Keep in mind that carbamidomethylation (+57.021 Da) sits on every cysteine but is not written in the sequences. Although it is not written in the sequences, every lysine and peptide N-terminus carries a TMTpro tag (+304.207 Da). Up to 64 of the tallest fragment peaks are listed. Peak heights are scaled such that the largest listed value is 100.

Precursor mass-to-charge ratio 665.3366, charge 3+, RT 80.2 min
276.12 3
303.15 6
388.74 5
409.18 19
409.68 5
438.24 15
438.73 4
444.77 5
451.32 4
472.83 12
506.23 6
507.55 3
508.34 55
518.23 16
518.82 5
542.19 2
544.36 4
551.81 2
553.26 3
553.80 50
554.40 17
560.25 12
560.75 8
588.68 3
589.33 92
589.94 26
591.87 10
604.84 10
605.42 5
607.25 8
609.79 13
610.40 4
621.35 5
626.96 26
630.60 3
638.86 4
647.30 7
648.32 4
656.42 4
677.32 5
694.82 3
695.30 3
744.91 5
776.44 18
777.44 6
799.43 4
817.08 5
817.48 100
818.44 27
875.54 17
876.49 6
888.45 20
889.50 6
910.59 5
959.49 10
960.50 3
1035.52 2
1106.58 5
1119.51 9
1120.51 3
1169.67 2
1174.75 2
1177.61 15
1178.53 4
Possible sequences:
1) ADWVVCAAPLTDDTR [confident, 99%]
Precursor mass error: -1.0 ppm
Matched intensity: 64%
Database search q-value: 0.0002
Organism: Streptomyces formicae
Neutral mass: 1992.988 Da
Identified fragments:
276.12 → y2
409.18 → y7^2+
438.24 → b5^2+
444.77 → y8^2+
506.23 → y4
553.80 → b7^2+
560.25 → y10^2+
589.33 → b8^2+
607.25 → y5
609.79 → y11^2+
677.32 → b3
744.91 → b11^2+
776.44 → b4
777.44 → b4 M+1
799.43 → y7-18
817.48 → y7
818.44 → y7 M+1
875.54 → b5
876.49 → b5 M+1
888.45 → y8
889.50 → y8 M+1
910.59 → b14^2+
959.49 → y9
960.50 → y9 M+1
1035.52 → b6
1106.58 → b7
1119.51 → y10
1120.51 → y10 M+1
1177.61 → b8
1178.53 → b8 M+1

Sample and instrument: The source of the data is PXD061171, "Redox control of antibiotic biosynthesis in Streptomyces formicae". The sample was sourced from Streptomyces formicae. The sample: material: whole-cell biomass; medium: SFM agar; time: 5 days growth. Cleaved with trypsin. Acquired on Orbitrap Eclipse with CID. Fragment m/z values are accurate only to about 0.5.